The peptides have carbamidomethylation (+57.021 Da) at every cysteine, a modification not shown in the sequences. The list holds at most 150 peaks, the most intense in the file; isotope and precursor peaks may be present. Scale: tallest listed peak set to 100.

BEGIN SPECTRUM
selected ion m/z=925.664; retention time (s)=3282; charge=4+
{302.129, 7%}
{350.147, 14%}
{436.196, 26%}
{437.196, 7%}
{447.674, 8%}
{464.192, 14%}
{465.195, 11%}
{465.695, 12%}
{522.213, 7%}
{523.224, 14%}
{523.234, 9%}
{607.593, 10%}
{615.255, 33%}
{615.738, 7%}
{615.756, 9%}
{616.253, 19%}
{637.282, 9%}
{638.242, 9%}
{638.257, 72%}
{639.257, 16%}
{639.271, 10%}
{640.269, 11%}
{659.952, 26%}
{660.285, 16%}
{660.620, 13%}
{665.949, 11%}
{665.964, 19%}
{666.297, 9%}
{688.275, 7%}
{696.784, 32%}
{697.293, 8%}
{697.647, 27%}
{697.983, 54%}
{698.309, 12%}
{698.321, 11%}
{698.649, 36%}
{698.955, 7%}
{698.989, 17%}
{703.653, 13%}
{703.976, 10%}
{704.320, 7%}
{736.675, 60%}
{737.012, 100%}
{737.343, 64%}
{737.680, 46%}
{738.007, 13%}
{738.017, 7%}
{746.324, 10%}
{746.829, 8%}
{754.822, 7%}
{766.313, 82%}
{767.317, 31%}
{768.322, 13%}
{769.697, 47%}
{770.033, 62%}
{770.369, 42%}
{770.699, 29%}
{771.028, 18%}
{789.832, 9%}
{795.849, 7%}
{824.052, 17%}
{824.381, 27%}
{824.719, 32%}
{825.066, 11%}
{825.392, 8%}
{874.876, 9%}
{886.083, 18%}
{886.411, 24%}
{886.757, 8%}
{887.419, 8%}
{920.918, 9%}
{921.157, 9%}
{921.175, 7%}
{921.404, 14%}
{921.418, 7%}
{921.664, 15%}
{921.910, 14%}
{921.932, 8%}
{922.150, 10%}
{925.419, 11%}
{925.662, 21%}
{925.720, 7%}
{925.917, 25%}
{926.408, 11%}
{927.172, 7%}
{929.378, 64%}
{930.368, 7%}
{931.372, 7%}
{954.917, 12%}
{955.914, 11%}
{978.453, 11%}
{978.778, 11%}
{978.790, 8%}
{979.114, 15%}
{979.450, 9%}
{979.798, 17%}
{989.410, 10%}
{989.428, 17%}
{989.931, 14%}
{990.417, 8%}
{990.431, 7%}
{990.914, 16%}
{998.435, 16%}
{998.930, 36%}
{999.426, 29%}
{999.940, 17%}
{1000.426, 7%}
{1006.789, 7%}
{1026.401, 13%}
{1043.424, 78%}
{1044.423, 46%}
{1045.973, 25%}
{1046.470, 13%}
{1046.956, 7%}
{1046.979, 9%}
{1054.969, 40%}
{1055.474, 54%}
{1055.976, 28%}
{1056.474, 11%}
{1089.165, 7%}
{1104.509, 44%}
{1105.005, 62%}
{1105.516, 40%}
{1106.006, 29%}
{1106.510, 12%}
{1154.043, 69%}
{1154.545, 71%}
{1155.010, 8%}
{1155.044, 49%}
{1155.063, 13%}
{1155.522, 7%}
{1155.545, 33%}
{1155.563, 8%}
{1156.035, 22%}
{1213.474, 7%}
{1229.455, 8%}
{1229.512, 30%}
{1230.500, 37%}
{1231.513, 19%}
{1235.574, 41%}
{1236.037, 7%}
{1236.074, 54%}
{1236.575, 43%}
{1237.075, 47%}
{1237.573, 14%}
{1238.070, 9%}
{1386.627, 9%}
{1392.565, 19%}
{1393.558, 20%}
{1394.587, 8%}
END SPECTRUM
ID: MYFLTAHHCGMGTASTAASIVVYWNYQN(deam)STCR at M+1 (90%)
Mods: deamidation on N28; Molecular formula: C161H236N44O49S4; Calculated mass: 3697.6211 Da; Bond coverage: 13 of 31; Protein's organism: Achromobacter lyticus; Stretches of unproven order: M1-A14, S15-A18, T30-R32
Annotated peaks: y3 436.196, y4 523.234, y5 638.257, y6 766.313, y7 929.378, y8 1043.424, y8^2 522.213, y9 1229.512, y9^2 615.255, y10 1392.565, y10^2 696.784, y11^2 746.324, y12^2 795.849, b14^2 789.832, b18^2 954.917, b19^2 998.435, b19^3 665.949, b20^2 1054.969, b20^3 703.653, b21^2 1104.509, b21^3 736.675, b22^2 1154.043, b22^3 769.697, b23^2 1235.574, b23^3 824.052, b24^3 886.083, b26^3 978.453, y8-NH3 1026.401, y10-NH3^2 688.275, b16-H2O^2 874.876, b19-H2O^2 989.428, b20-H2O^2 1045.973, precursor-H2O^4 920.918, precursor-NH3^4 921.157, precursor^4 925.419, int(YWN) 464.192, y3+i 437.196, y9^2+i 615.756, y5+i 639.257, b21^3+i 737.012, b21^3+2i 737.343, b21^3+3i 737.680, y11^2+i 746.829, y6+i 767.317, y6+2i 768.322, b22^3+i 770.033, b22^3+2i 770.369, b22^3+3i 770.699, b23^3+i 824.381, b23^3+2i 824.719, b24^3+i 886.411, precursor-H2O^4+i 921.175, precursor-NH3^4+i 921.404, precursor-H2O^4+2i 921.418, precursor-H2O^4+3i 921.664, precursor^4+i 925.662, precursor^4+2i 925.917, b26^3+i 978.790, b19-H2O^2+i 989.931, b19-H2O^2+2i 990.431, b19^2+i 998.930, b19^2+2i 999.426, y8+i 1044.423, b20-H2O^2+i 1046.470, b20-H2O^2+2i 1046.979, b20^2+i 1055.474, b20^2+2i 1055.976, b20^2+3i 1056.474, b21^2+i 1105.005, b21^2+2i 1105.516, b22^2+i 1154.545, b22^2+2i 1155.044, b22^2+3i 1155.545, b23^2+i 1236.074, b23^2+2i 1236.575, b23^2+3i 1237.075, y10+i 1393.558

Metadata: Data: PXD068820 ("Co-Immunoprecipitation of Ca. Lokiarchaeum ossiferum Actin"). The sample originates from Candidatus Lokiarchaeum ossiferum. Sample conditions: material: formaldehyde-crosslinked cell lysate; treatment: IgG beads (control); extract: immunoprecipitation, on-bead digest. Protein digestion was performed with trypsin. Tandem mass spectra were obtained on timsTOF HT.